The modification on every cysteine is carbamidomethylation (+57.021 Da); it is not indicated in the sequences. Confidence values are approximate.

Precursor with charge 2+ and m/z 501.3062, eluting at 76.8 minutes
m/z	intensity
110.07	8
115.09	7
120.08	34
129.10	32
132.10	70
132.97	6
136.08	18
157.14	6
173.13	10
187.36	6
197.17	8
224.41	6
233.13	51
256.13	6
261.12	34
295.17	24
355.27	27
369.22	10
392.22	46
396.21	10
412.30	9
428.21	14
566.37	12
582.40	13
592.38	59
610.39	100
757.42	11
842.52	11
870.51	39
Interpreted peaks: y1 = 132.10, imm Y = 136.08, internal PY-CO = 233.13, internal GPT = 256.13, internal PY = 261.12, y2 = 295.17, b3 = 355.27, internal IGPT = 369.22, y3 = 392.22, b4 = 412.30, a6 = 582.40, b6-H2O = 592.38, b6 = 610.39, b8 = 870.51
Best match: KLIGPTPYL, 99%
Mass error: +2.1 ppm
Bond coverage: 5 of 8
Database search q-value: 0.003
Source protein: TEP1-F (RvY_13322, A0A1D1VMF5)
Location: 1415-1423
Species: Ramazzottius varieornatus
Observed mass: 1000.598 Da
Peptide ends: one end was not made by the enzyme
Stretches of unproven order: K1-I3, P5-T6

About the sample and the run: Species in the dataset: Ramazzottius varieornatus and Hypsibius exemplaris. Conditions of this sample: material: storage cells; treatment: starved 48 h. The sample was digested using trypsin. Measured on Orbitrap Exploris 480 (HCD).